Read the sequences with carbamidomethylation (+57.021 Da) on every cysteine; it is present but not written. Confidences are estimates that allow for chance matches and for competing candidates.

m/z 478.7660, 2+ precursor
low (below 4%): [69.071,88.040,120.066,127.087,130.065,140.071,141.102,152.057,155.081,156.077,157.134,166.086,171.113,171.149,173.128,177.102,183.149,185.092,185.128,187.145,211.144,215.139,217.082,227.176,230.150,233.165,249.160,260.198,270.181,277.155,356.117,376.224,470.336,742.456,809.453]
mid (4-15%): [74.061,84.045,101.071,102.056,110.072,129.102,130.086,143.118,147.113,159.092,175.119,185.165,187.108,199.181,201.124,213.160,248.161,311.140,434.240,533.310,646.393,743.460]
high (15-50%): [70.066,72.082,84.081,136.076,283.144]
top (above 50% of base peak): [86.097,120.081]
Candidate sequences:
#1 FYIVWTK [0.99]
Monoisotopic mass: 955.5167 Da | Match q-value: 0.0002 | Measured neutral mass: 955.517 Da | Order taken from the database: none
Fragment ions:
72.082 V immonium
74.061 T immonium
84.081 K-NH3 immonium
86.097 L/I immonium
120.081 F immonium
129.102 y1-H2O
130.086 y1-NH3
136.076 Y immonium
147.113 y1
159.092 W immonium
185.165 int. IV-CO
213.160 int. IV
230.150 y2-H2O
248.161 y2
249.160 int. YI-CO
277.155 int. YI
283.144 a2
311.140 b2
376.224 int. YIV
434.240 y3
533.310 y4
646.393 y5
809.453 y6

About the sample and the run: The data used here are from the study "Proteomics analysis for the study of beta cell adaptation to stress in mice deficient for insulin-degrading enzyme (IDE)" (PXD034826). The analysed material came from Mus musculus. Sample details: strain: NOD; material: pancreatic islets. The peptides come from proteins digested with trypsin. The instrument used was timsTOF. Note that fragments of known charge are reported as if singly charged.